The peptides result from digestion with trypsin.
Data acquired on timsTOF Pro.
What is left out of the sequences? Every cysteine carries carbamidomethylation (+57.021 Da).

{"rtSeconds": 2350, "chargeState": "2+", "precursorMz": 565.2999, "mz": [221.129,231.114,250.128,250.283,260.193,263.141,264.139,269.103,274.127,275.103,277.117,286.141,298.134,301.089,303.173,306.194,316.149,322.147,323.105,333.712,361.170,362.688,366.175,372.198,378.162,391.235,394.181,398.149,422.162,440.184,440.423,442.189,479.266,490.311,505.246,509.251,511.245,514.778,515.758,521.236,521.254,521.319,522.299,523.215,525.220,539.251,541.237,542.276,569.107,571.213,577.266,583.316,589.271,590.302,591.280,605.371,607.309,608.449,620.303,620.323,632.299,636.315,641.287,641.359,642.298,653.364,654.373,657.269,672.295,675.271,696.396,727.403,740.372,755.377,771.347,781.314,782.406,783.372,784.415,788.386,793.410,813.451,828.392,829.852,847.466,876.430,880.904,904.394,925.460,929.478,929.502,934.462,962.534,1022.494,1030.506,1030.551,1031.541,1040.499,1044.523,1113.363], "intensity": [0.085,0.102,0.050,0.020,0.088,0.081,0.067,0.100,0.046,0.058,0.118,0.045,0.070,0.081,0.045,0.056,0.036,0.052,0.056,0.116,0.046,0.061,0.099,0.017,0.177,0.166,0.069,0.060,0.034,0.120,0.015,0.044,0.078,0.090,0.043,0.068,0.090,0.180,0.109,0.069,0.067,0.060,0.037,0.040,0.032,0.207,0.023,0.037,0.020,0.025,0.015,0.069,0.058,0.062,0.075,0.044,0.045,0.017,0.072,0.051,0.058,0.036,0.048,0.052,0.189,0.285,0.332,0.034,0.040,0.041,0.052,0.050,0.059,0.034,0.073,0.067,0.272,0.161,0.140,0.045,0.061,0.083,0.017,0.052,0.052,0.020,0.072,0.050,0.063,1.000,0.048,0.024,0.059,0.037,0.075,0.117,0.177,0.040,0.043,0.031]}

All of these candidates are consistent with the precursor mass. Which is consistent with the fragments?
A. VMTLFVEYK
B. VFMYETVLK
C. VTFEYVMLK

Result: C, VTFEYVMLK.

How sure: very high, 99%
What each peak is:
260.193 → y2
378.162 → internal TFE
391.235 → y3
490.311 → y4
515.758 → y8++
523.215 → internal EYVM
653.364 → y5
782.406 → y6
929.478 → y7
1030.506 → y8